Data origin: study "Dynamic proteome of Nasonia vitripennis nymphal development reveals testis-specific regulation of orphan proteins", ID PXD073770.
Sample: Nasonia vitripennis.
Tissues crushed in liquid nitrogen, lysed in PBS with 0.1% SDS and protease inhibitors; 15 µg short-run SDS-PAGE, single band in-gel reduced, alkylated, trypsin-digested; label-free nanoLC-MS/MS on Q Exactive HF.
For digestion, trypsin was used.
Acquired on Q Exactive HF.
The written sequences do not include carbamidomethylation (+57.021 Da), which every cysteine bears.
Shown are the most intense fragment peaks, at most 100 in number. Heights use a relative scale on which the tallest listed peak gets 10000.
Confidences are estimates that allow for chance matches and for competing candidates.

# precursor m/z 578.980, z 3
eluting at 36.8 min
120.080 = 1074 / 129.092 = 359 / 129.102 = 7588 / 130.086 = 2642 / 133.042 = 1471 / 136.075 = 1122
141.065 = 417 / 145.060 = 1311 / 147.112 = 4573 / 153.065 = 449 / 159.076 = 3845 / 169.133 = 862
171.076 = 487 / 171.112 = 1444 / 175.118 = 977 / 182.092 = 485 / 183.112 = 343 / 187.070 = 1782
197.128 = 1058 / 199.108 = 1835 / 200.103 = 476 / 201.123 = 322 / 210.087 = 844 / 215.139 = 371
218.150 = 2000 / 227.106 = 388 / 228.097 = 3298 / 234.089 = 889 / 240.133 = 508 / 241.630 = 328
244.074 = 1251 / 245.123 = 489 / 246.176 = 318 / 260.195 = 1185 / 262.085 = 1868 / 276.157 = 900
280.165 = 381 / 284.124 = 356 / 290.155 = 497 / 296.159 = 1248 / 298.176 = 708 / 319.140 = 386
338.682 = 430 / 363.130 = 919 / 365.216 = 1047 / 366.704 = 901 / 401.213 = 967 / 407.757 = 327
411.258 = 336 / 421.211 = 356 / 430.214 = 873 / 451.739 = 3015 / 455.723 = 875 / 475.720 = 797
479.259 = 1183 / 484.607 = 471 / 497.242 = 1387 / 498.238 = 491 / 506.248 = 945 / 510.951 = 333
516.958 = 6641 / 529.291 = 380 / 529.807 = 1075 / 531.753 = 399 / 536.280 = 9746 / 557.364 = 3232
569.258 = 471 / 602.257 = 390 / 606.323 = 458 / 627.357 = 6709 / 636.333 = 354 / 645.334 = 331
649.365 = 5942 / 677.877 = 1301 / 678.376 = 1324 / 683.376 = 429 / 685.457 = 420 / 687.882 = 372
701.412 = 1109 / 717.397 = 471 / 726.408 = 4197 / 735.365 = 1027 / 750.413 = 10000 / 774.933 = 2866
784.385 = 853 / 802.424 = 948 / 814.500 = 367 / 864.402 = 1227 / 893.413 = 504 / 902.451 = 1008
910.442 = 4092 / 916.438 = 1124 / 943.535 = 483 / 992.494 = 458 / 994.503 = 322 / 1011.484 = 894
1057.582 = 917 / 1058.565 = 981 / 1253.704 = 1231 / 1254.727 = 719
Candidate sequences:
  DAPPTPVNEEKPTVIK, 99%
Modified residues: none | Chemical formula: C77H127N19O26 | Calculated monoisotopic mass: 1733.9200 Da | Backbone bonds with an ion: 11 of 15 | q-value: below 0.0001 | From protein: Serine/threonine-protein phosphatase (100118015, A0A7M7IWT6) | Residues: 491-506 | Organism: Nasonia vitripennis | Order not fixed by the main ion series: D1-A2, P6-V7, P12-V14
Ions assigned: 129.10: y1-H2O, 130.09: y1-NH3, 147.11: y1, 159.08: a2, 187.07: b2, 260.20: y2, 280.17: internal-TPV-H2O, 284.12: b3, 296.16: internal-PPT, 298.18: internal-TPV, 407.76: y7++, 411.26: internal-PTVI, 484.61: y13+++, 516.96: y14+++, 529.29: y9++, 557.36: y5, 569.26: internal-PVNEE, 606.32: internal-PPTPVN, 627.36: y11++, 677.88: y12++, 678.38: y12++ M+1, 685.46: y6, 717.40: y13-H2O++, 726.41: y13++, 774.93: y14++, 814.50: y7, 943.54: y8, 1057.58: y9, 1253.70: y11
Likely also present: GSTCTLGNFAK/2 at m/z 578.28, with 145.06: b2, 218.15: y2, 365.22: y3, 479.26: y4, 536.28: y5, 649.37: y6, 750.41: y7, 910.44: y8, 1011.48: y9